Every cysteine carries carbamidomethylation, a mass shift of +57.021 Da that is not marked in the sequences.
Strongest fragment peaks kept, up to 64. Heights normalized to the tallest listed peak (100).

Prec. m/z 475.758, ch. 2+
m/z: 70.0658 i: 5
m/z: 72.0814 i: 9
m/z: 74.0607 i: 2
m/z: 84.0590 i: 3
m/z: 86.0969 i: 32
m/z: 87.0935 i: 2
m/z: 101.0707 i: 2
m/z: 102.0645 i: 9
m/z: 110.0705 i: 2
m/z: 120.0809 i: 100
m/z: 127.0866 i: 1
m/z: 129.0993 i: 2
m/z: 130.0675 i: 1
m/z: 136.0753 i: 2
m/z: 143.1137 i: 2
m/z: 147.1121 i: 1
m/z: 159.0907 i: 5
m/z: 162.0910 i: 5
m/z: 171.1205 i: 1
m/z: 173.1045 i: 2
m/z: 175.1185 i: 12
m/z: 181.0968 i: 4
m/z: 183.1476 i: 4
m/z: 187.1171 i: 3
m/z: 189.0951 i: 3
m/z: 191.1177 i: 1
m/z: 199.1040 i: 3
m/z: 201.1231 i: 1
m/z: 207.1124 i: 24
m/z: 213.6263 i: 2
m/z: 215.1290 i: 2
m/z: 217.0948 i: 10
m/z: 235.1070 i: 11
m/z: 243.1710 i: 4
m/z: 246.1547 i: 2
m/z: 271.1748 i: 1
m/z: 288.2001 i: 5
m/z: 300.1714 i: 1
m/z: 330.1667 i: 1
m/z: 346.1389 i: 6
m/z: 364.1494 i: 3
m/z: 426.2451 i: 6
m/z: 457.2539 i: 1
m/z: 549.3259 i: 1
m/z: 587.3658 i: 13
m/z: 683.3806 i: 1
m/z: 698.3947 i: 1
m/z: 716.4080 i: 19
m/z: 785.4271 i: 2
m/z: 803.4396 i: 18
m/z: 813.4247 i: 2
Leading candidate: FSELWLR
Certainty: 99%
Elemental formula: C46H67N11O11; Calculated mass: 949.5022 Da; Bond coverage: 5 of 6; Protein match: Phenylalanine--tRNA ligase beta subunit (pheT, Q8XE32); Position in protein: 3-9; Species: Escherichia coli; Measured neutral mass: 949.501 Da
Peak assignments: 86.0969 [L/I immonium], 120.0809 [F immonium], 159.0907 [W immonium], 175.1185 [y1], 207.1124 [a2], 217.0948 [b2-H2O], 235.1070 [b2], 271.1748 [y2-NH3], 288.2001 [y2], 300.1714 [internal LW], 330.1667 [internal SEL], 346.1389 [b3-H2O], 364.1494 [b3], 457.2539 [y3-NH3], 587.3658 [y4], 698.3947 [y5-H2O], 716.4080 [y5], 785.4271 [y6-H2O], 803.4396 [y6]

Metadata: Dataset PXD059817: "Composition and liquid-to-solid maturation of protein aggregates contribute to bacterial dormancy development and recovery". The sample originates from Escherichia coli. The study examines how protein aggregation, especially of energy-related proteins, drives ATP depletion and dormancy in Escherichia coli, and how aggregates mature from liquid-like condensates to solid aggregates during the transition from persister to viable-but-nonculturable state. Insoluble protein aggregates were isolated from cultures and analysed by proteomics; only one run is deposited. The sample: material: cells; extract: insoluble protein aggregates (detergent-washed pellet). Digestion protease: trypsin. These spectra were measured on Q Exactive HF.